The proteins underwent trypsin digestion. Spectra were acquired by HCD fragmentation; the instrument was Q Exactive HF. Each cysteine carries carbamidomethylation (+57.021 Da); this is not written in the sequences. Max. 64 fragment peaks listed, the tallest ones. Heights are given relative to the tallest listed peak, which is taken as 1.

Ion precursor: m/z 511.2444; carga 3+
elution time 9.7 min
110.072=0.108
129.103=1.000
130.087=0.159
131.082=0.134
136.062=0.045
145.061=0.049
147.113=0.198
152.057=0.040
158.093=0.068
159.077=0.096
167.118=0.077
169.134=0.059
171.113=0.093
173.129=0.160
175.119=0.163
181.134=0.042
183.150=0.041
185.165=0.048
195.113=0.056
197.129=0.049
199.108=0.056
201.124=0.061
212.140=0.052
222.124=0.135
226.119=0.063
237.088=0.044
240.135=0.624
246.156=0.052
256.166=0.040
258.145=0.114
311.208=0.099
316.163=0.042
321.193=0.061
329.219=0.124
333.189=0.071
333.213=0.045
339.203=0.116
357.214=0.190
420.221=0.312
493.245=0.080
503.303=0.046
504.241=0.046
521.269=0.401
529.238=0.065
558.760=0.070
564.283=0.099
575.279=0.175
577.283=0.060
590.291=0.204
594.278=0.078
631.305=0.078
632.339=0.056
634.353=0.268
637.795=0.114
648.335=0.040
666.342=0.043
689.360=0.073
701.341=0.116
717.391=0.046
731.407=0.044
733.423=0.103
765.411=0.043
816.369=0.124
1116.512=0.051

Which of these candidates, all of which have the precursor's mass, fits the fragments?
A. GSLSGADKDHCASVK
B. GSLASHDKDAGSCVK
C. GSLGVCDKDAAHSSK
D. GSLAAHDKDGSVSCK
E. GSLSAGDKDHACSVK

E, GSLSAGDKDHACSVK.

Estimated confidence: high
Peak annotations:
110.07  H immonium
129.10  y1-H2O
130.09  y1-NH3
145.06  b2
147.11  y1
240.14  b3-H2O
258.15  b3
333.21  y3
493.25  y4
558.76  y10^2
564.28  y5
594.28  y11^2
637.80  y12^2
701.34  y6
816.37  y7
1116.51  y10